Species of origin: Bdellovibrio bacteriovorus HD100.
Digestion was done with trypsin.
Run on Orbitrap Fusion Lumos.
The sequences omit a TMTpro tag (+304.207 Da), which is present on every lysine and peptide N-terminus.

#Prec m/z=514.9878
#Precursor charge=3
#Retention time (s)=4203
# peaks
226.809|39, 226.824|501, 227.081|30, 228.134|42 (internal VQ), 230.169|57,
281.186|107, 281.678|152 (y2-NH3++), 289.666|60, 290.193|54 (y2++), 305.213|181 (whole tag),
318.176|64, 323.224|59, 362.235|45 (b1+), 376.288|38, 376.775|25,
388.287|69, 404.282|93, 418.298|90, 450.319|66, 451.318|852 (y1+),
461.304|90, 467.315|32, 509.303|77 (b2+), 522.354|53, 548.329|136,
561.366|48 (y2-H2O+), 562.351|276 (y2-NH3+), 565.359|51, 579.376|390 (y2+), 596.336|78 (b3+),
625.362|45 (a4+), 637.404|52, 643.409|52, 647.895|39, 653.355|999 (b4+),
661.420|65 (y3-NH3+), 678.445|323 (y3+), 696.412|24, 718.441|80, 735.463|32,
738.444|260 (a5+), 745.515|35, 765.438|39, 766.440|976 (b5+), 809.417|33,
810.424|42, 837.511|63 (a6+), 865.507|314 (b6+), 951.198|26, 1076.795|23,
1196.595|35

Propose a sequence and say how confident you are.
1. GFSGLVVQK - almost certain